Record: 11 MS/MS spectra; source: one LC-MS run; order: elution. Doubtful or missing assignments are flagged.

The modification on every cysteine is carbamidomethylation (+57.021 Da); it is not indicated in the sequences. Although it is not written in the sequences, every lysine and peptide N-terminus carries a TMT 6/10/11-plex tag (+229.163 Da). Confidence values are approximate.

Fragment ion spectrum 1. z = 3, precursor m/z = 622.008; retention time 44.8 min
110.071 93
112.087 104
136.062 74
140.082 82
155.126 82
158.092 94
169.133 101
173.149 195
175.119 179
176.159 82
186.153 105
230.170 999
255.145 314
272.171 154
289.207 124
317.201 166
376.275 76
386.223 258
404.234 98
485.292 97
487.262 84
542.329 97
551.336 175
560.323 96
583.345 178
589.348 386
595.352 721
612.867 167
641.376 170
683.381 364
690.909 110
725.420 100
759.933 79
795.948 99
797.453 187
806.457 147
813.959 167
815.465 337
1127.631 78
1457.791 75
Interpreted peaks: 112.087 (immonium R-NH3); 158.092 (y1-NH3); 175.119 (y1); 230.170 (cleaved tag); 255.145 (y2-NH3); 272.171 (y2); 289.207 (a1); 317.201 (b1); 386.223 (b2-H3PO4); 485.292 (b3-H3PO4); 487.262 (y4); 542.329 (b7-H3PO4++); 589.348 (prec-H3PO4+++); 612.867 (y9++); 641.376 (y10++); 683.381 (y6); 690.909 (y11++); 725.420 (y12-H3PO4++)
Proposed peptides:
  SS[Phospho]VGPSKPVSQPR: 0.80
  SSVGPS[Phospho]KPVSQPR: 0.20
Localization is not certain.
Taxon: Homo sapiens
Observed mass: 1863.002 Da

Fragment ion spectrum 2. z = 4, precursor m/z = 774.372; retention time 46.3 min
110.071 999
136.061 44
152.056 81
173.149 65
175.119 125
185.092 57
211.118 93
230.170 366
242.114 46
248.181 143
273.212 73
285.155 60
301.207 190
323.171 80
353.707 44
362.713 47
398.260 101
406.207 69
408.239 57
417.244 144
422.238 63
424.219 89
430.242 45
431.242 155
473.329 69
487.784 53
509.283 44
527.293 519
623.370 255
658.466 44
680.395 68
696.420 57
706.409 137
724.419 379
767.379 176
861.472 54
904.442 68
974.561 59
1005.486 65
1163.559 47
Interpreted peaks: 110.071 (immonium H); 175.119 (y1); 185.092 (PS internal); 230.170 (cleaved tag); 242.114 (PSG internal); 273.212 (a1); 301.207 (b1); 323.171 (PPQ internal); 398.260 (b2); 422.238 (b6-H2O++); 424.219 (PPQT internal); 430.242 (y4); 431.242 (b6++); 487.784 (b7++); 509.283 (y5-H2O); 527.293 (y5); 623.370 (b4); 696.420 (a5); 706.409 (b5-H2O); 724.419 (b5); 767.379 (y9-H3PO4); 861.472 (b6); 904.442 (y10-H3PO4); 974.561 (b7); 1005.486 (y11-H3PO4); 1163.559 (y13-H3PO4)
Proposed peptides:
  APPQTHLPSGASSGTGSASATHGGGS[Phospho]PPGTR: 0.90
Taxon: Homo sapiens
Observed mass: 3093.459 Da
Order not shown by the fragments: P3-Q4, P8-S26, P28-T30

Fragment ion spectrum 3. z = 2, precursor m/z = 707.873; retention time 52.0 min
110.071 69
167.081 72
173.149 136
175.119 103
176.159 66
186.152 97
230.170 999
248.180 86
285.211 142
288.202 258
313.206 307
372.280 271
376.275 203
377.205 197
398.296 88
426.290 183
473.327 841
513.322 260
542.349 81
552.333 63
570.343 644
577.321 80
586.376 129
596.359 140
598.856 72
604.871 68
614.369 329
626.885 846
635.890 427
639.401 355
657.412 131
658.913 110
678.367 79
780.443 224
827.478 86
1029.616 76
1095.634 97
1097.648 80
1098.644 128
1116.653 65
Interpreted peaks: 230.170 (cleaved tag); 376.275 (y1); 377.205 (b1); 426.290 (b2-CH4SO); 473.327 (y2); 513.322 (b3-CH4SO); 542.349 (y3-H3PO4); 577.321 (b3); 614.369 (b4-CH4SO); 639.401 (y4-H3PO4); 678.367 (b4); 827.478 (y6-H3PO4)
Proposed peptides:
  M[Oxidation]ISTPS[Phospho]PK: 0.90
  M[Oxidation]IST[Phospho]PSPK: 0.10
Localization is not certain.
Taxon: Homo sapiens
Observed mass: 1413.731 Da
Order not shown by the fragments: I2-S3, P5-S6

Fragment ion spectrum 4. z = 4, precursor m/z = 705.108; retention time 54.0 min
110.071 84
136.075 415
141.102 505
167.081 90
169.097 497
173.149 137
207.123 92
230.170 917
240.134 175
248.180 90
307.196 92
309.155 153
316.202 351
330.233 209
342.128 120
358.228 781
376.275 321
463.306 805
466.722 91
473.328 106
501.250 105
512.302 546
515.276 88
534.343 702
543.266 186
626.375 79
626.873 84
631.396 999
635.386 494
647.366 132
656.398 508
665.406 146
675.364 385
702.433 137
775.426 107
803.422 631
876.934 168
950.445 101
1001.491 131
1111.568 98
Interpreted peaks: 110.071 (immonium H); 136.075 (immonium Y); 141.102 (PA-CO internal); 169.097 (PA internal); 230.170 (cleaved tag); 240.134 (PAA internal); 307.196 (y4-H2O++); 309.155 (PPN internal); 316.202 (y4++); 330.233 (a1); 358.228 (b1); 376.275 (y1); 463.306 (y2); 512.302 (b3); 534.343 (y3); 543.266 (PPNPH internal); 631.396 (y4); 647.366 (a4); 675.364 (b4); 702.433 (y5); 775.426 (a5); 803.422 (b5); 876.934 (b15-H3PO4++); 1111.568 (b8)
Proposed peptides:
  QPGYQPPNPHPGPSS[Phospho]PPAAPASK: 0.70
  QPGYQPPNPHPGPS[Phospho]SPPAAPASK: 0.25
Localization is not certain.
Taxon: Homo sapiens
Observed mass: 2816.403 Da

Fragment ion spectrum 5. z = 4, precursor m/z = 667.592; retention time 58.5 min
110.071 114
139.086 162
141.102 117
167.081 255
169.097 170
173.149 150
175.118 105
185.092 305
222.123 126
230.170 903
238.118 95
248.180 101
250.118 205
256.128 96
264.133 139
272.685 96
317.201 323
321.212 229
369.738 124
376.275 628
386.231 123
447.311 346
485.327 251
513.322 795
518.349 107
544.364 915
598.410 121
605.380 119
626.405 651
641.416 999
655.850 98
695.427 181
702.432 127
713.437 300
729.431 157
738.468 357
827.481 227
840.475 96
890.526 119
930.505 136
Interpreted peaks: 141.102 (PA-CO internal); 169.097 (PA internal); 230.170 (cleaved tag); 238.118 (PAS-H2O internal); 256.128 (PAS internal); 272.685 (y3++); 317.201 (b1); 321.212 (y4++); 369.738 (y5++); 376.275 (y1); 447.311 (y2); 485.327 (a3); 513.322 (b3); 544.364 (y3); 598.410 (a4); 626.405 (b4); 641.416 (y4); 655.850 (y11-H3PO4++); 695.427 (b5-H2O); 713.437 (b5); 738.468 (y5); 827.481 (b6)
Proposed peptides:
  SPVLSNTTTEPASTM[Oxidation]S[Phospho]PPPAK: 0.50
  SPVLSNTTTEPAS[Phospho]TM[Oxidation]SPPPAK: 0.15
  SPVLSNTTTEPAST[Phospho]M[Oxidation]SPPPAK: 0.15
  SPVLSNT[Phospho]TTEPASTM[Oxidation]SPPPAK: 0.05
Localization is not certain.
Taxon: Homo sapiens
Observed mass: 2666.339 Da

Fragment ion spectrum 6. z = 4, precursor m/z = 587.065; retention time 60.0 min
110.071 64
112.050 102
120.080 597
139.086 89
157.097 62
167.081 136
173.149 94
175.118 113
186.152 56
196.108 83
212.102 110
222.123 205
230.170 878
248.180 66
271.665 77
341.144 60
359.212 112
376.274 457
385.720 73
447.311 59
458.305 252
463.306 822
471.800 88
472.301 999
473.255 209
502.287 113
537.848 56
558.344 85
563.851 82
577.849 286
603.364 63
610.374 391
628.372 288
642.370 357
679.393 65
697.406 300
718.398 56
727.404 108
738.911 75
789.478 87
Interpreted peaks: 120.080 (immonium F); 212.102 (PN internal); 230.170 (cleaved tag); 341.144 (PNE internal); 359.212 (b1); 376.274 (y1); 463.306 (y2); 472.301 (b4++); 473.255 (b2); 558.344 (a3); 577.849 (b6++); 610.374 (y3); 642.370 (b7++); 679.393 (y4-H2O); 697.406 (y4); 727.404 (b9-H3PO4++)
Proposed peptides:
  ENIKPNETS[Phospho]PSFSK: 0.75
  ENIKPNET[Phospho]SPSFSK: 0.20
Localization is not certain.
Taxon: Homo sapiens
Observed mass: 2344.231 Da

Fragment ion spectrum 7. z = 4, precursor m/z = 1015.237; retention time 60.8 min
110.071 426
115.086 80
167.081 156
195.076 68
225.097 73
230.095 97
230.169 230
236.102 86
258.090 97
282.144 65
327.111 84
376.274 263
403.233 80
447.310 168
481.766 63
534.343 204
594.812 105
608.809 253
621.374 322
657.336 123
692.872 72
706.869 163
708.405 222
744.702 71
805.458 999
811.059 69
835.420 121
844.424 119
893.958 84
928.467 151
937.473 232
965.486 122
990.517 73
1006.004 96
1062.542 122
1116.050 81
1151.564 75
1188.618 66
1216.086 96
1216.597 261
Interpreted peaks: 110.071 (immonium H); 225.097 (SH internal); 230.095 (PC-CO internal); 230.169 (cleaved tag); 258.090 (PC internal); 376.274 (y1); 403.233 (y6++); 447.310 (y2); 534.343 (y3); 608.809 (b8++); 621.374 (y4); 657.336 (b9++); 706.869 (b10++); 708.405 (y5); 805.458 (y6); 811.059 (b20+++); 835.420 (b13-H2O++); 844.424 (b13++); 893.958 (b14++); 928.467 (b15-H2O++); 937.473 (b15++); 965.486 (y7); 990.517 (b6); 1006.004 (b16++); 1062.542 (y8); 1116.050 (b18++); 1151.564 (b19++); 1216.086 (b20++); 1216.597 (b20++ iso1)
Proposed peptides:
  YRPENTPEPVSTSVSHYGAEPTTVS[Phospho]PCPSSSAK: 0.75
  YRPENTPEPVSTSVSHYGAEPTT[Phospho]VSPCPSSSAK: 0.15
  YRPENTPEPVSTSVSHYGAEPT[Phospho]TVSPCPSSSAK: 0.10
Localization is not certain.
Taxon: Homo sapiens
Observed mass: 4056.919 Da

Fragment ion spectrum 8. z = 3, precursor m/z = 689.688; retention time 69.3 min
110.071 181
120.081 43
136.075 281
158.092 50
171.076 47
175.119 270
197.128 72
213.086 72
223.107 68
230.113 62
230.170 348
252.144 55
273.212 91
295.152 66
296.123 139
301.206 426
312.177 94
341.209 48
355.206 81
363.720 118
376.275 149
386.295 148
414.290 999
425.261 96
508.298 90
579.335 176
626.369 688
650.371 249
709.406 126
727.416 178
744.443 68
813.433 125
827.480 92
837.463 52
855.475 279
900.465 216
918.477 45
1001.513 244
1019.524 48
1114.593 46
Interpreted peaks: 110.071 (immonium H); 136.075 (immonium Y); 158.092 (y1-NH3); 175.119 (y1); 213.086 (PD internal); 230.113 (TQ internal); 230.170 (cleaved tag); 273.212 (a1); 295.152 (y2-NH3); 301.206 (b1); 312.177 (y2); 386.295 (a2); 414.290 (b2); 425.261 (y3); 508.298 (y4-H3PO4); 579.335 (y5-H3PO4); 626.369 (b4); 650.371 (y6-H3PO4); 709.406 (b5-H2O); 727.416 (b5); 813.433 (y7-H3PO4); 827.480 (a6); 837.463 (b6-H2O); 855.475 (b6); 900.465 (y8-H3PO4); 1001.513 (y9-H3PO4); 1114.593 (y10-H3PO4)
Proposed peptides:
  ALPDTQITSYAAT[Phospho]LHR: 0.99
Taxon: Homo sapiens
Observed mass: 2066.042 Da
Order not shown by the fragments: P3-D4, I7-T13

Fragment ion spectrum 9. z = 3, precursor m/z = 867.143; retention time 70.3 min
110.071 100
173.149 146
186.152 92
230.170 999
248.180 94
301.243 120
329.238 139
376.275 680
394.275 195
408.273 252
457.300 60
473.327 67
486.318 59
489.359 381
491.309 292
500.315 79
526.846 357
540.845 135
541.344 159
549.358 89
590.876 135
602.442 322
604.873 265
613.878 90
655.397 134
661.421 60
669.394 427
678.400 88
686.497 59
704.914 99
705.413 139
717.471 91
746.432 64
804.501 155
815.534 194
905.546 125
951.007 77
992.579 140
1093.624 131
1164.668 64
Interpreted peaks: 230.170 (cleaved tag); 301.243 (a1); 329.238 (b1); 376.275 (y1); 408.273 (b3++); 489.359 (y2); 491.309 (b5-H3PO4++); 540.845 (b6-H3PO4++); 541.344 (b6-H3PO4++ iso1); 602.442 (y3); 604.873 (b7-H3PO4++); 669.394 (b8-H3PO4++); 686.497 (b2); 704.914 (b9-H3PO4++); 705.413 (b9-H3PO4++ iso1); 717.471 (y4); 804.501 (y5); 815.534 (b3); 905.546 (y6); 992.579 (y7); 1093.624 (y8); 1164.668 (y9)
Proposed peptides:
  VKEPS[Phospho]VQEATSTSDILK: 0.99
Taxon: Homo sapiens
Observed mass: 2598.407 Da
Order not shown by the fragments: P4-E8

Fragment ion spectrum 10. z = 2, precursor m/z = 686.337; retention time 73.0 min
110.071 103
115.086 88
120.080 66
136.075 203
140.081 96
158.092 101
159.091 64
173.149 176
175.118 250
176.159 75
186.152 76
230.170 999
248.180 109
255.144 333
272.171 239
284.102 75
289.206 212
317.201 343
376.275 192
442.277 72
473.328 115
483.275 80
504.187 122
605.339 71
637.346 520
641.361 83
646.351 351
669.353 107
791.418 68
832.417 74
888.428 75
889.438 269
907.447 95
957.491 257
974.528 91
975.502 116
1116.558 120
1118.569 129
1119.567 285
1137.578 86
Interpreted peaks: 136.075 (immonium Y); 158.092 (y1-NH3); 159.091 (immonium W); 175.118 (y1); 230.170 (cleaved tag); 255.144 (y2-NH3); 272.171 (y2); 289.206 (a1); 317.201 (b1); 442.277 (y4); 483.275 (b3-H3PO4); 605.339 (y5); 637.346 (prec-H3PO4++); 669.353 (b4-H3PO4); 791.418 (y6); 832.417 (b5-H3PO4); 889.438 (b6-H3PO4); 957.491 (y8-H3PO4)
Proposed peptides:
  SPS[Phospho]WYGIPR: 0.80
  S[Phospho]PSWYGIPR: 0.15
Localization is not certain.
Taxon: Homo sapiens
Observed mass: 1370.659 Da

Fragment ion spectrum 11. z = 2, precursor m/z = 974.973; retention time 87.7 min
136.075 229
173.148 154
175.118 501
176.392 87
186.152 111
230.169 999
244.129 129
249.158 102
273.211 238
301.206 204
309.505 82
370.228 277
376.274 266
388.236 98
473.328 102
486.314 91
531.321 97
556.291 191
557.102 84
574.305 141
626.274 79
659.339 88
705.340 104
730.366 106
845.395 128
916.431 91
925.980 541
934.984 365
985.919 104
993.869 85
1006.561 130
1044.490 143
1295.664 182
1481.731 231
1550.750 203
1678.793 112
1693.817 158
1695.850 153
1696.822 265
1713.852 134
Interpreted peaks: 136.075 (immonium Y); 175.118 (y1); 230.169 (cleaved tag); 244.129 (TAA internal); 273.211 (a1); 301.206 (b1); 370.228 (b2-H2O); 388.236 (b2); 531.321 (y5); 556.291 (b4-H2O); 574.305 (b4); 705.340 (b5); 845.395 (b7-H3PO4); 916.431 (b8-H3PO4); 925.980 (prec-H3PO4++); 1006.561 (y9); 1044.490 (b9-H3PO4); 1550.750 (y15-H3PO4)
Proposed peptides:
  ASGEMAS[Phospho]AQYITAALR: 0.90
  AS[Phospho]GEMASAQYITAALR: 0.10
Localization is not certain.
Taxon: Homo sapiens
Observed mass: 1947.931 Da
Order not shown by the fragments: G3-E4, A6-S7, A8-I11, T12-L15

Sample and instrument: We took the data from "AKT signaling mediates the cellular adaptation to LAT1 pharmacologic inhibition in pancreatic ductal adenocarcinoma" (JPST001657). organism=Homo sapiens. The study asks how pancreatic cancer cells adapt to pharmacologic inhibition of the amino acid transporter LAT1. MIA PaCa-2 cells were treated with the LAT1 inhibitor JPH203, and a second experiment combined it with the AKT inhibitor MK-2206. Each experiment is one TMT-multiplexed set: the phosphoproteomics set was enriched by IMAC and run as several fractions, and the combination set was run as two runs. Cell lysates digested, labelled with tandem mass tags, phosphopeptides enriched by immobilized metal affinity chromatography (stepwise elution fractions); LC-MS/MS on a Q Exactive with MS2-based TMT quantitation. For digestion, trypsin was used. MS/MS acquired on Q Exactive.